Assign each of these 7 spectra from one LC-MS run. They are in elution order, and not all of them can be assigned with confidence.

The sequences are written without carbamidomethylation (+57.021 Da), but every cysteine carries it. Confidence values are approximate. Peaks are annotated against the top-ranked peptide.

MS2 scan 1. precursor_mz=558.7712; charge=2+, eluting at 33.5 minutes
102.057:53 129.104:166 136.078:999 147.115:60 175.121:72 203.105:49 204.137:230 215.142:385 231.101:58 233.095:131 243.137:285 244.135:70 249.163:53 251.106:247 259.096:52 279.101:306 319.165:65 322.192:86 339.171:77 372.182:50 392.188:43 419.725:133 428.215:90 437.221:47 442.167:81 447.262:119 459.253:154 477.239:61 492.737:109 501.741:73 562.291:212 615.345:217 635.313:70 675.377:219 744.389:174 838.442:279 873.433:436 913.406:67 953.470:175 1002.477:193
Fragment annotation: 147.115 y1, 204.137 y2, 319.165 y3, 447.262 y4, 562.291 y5, 675.377 y6, 838.442 y7, 419.725 y7^2, 953.470 y8, 477.239 y8^2, 279.101 b2, 442.167 b3, 913.406 b7, 129.104 y1-H2O, 251.106 a2, 244.135 internal DK, 392.188 internal DYL, 136.078 Imm-Y
Proposed peptide: YDYLDKDGK 99%

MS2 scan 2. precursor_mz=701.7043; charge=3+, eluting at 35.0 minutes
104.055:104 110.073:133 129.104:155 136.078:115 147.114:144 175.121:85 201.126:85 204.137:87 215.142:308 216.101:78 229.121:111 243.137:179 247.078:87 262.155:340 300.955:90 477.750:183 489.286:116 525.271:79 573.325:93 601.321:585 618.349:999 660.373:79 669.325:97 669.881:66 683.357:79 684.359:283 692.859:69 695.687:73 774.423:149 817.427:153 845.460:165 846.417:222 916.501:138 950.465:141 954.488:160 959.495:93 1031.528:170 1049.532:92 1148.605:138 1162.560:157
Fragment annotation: 147.114 y1, 204.137 y2, 817.427 y9, 954.488 y10, 477.750 y10^2, 950.465 b8, 1049.532 b9, 525.271 b9^2, 1148.605 b10, 129.104 y1-H2O, 1031.528 b9-H2O, 695.687 precursor-NH3^3, 216.101 internal GTG, 104.055 Imm-M, 110.073 Imm-H, 136.078 Imm-Y
Proposed peptide: RVQTGMYNVVHGGNLNGTGK with an M+1 precursor 90%

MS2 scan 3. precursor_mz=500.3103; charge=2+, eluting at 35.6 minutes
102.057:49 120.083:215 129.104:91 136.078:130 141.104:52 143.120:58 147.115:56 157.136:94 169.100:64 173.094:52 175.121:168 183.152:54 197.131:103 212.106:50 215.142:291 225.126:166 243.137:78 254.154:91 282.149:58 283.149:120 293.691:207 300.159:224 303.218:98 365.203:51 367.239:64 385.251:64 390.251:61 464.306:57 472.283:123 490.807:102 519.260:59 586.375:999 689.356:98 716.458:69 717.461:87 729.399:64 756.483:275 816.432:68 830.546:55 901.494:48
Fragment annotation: 175.121 y1, 303.218 y2, 390.251 y3, 586.375 y5, 293.691 y5^2, 756.483 y7, 243.137 b2, 300.159 b3, 225.126 b2-H2O, 282.149 b3-H2O, 102.057 a1, 215.142 a2, 490.807 precursor-H2O^2, 197.131 internal PV, 367.239 internal GLPV
Proposed peptide: ELGLPVSKR with an M+1 precursor 99%

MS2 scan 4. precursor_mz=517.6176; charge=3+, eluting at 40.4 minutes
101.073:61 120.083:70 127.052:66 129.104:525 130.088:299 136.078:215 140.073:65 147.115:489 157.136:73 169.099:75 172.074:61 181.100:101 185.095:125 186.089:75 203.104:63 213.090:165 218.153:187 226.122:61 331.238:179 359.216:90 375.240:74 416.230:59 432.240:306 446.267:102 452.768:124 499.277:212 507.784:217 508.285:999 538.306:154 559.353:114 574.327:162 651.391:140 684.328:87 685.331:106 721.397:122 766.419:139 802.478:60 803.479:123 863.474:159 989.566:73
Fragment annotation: 147.115 y1, 989.566 y9, 130.088 y1-NH3, 120.083 Imm-F, 136.078 Imm-Y
Proposed peptide: YQPATPSFLNAGRK with an M+1 precursor 25%

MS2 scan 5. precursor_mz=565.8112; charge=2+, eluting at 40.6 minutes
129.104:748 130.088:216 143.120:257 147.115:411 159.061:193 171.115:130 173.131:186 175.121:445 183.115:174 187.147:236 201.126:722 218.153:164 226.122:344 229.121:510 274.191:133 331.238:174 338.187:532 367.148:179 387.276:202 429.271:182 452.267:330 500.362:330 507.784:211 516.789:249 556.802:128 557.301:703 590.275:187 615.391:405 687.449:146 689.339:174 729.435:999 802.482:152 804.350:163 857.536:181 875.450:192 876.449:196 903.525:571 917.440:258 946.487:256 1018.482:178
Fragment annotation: 175.121 y1, 274.191 y2, 387.276 y3, 500.362 y4, 615.391 y5, 729.435 y6, 857.536 y7, 429.271 y7^2, 556.802 precursor-H2O^2, 557.301 precursor-NH3^2
Proposed peptide: (fo)-MNKNDILVR 90%

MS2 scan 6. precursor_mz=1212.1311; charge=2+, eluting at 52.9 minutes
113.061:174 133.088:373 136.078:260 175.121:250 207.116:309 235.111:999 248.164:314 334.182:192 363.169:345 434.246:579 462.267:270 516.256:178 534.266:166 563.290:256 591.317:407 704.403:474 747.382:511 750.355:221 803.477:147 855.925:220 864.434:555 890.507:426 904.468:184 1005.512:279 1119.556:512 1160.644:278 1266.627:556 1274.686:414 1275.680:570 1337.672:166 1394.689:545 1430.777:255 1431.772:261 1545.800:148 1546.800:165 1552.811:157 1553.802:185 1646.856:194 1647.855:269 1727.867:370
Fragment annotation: 175.121 y1, 591.317 y5, 704.403 y6, 803.477 y7, 890.507 y8, 1160.644 y11, 1274.686 y12, 1430.777 y14, 1545.800 y15, 1646.856 y16, 534.266 b5, 516.256 b5-H2O, 1275.680 y12+i, 1431.772 y14+i, 1546.800 y15+i, 1647.855 y16+i
Proposed peptide: LTATM(ox)LETDGVNGNVSVIESTVR with an M+1 precursor 99%

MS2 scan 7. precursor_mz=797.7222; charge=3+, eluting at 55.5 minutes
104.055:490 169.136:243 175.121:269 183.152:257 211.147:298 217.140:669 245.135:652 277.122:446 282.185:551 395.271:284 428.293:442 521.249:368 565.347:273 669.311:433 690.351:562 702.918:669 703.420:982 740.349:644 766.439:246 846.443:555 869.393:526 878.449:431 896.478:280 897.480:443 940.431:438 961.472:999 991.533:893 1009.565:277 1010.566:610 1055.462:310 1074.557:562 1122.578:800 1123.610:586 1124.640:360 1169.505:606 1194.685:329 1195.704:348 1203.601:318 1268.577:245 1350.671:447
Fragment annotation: 175.121 y1, 669.311 y5, 740.349 y6, 869.393 y7, 940.431 y8, 1055.462 y9, 1169.505 y10, 1268.577 y11, 878.449 b8, 991.533 b9, 1122.578 b10, 104.055 Imm-M
Proposed peptide: RFGLSTDTLMVNDAEASEFMR with an M+1 precursor 99%

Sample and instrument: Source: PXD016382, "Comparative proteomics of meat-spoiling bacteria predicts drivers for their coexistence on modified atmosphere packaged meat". Sample details: material: bacterial cells; medium: meat simulation medium; time: exponential growth phase. Protease for the digest: trypsin. These are HCD spectra acquired on Q Exactive HF-X.